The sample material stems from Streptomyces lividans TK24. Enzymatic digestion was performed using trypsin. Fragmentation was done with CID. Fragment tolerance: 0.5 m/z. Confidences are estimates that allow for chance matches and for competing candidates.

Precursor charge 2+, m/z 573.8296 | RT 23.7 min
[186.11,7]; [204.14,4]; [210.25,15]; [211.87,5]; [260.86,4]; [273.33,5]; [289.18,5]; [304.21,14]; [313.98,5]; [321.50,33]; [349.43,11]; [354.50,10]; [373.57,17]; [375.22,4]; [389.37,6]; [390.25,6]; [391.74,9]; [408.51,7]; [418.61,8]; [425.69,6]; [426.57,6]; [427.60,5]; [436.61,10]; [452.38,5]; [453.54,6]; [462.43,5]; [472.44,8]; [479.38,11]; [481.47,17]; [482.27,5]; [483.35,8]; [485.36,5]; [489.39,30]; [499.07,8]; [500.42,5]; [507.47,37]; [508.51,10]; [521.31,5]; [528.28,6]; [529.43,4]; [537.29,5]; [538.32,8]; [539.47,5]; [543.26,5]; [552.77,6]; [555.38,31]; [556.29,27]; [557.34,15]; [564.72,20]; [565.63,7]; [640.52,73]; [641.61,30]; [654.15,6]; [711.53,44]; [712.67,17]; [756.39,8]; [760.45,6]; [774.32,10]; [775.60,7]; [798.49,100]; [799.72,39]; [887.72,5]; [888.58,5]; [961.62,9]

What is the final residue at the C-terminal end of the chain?
Residue: lysine (K).

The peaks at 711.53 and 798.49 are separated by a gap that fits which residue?
The interval measures 86.96 and matches serine (S), residue mass 87.03.

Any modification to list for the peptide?
No modification to report.

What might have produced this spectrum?
GGAYSAPAVLLK [high]

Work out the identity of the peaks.
798.49: y8 | 640.52: y6 | 711.53: y7 | 507.47: b6 | 489.39: b6-H2O | 641.61: y6 13C | 564.72: prec-H2O²⁺ | 481.47: y9²⁺ | 712.67: y7 13C | 373.57: y3 | 349.43: b4 | 774.32: b9 | 508.51: b6 13C | 961.62: y9 | 472.44: y4 | 756.39: b9-H2O | 186.11: b3 | 543.26: y5 | 887.72: b10